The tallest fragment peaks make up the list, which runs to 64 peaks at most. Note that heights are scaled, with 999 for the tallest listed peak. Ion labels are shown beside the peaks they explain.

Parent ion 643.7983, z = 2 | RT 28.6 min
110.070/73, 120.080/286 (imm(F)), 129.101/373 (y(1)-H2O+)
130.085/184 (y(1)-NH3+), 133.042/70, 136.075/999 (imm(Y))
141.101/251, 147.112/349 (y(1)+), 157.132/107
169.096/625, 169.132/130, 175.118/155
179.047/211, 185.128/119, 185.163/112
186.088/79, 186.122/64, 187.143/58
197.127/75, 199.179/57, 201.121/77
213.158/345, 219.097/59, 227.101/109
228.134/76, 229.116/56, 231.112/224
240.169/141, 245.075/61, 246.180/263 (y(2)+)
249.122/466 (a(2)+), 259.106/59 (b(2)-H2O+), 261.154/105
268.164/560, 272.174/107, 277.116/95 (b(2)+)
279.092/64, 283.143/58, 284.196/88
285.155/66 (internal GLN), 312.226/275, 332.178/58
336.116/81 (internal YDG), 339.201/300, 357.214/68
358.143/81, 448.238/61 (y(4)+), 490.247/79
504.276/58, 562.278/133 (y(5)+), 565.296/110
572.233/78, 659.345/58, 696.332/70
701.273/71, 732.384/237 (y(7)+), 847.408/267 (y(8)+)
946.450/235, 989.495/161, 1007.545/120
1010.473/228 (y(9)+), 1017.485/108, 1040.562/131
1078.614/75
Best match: EFYDGLNSDVK
Confidence: 0.99
Runners-up: none found
Chemical formula: C57H83N13O21
Precursor error: -0.5 ppm
Share of listed intensity explained: 39%
Cleavages seen: 7 of 10

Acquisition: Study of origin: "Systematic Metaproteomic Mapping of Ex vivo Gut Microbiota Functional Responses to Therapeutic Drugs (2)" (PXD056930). Sample conditions: organism: human gut metagenome; material: feces (ex vivo cultured gut microbiota). Digestion enzyme: trypsin. The instrument was Orbitrap Exploris 480, and the fragmentation method was HCD.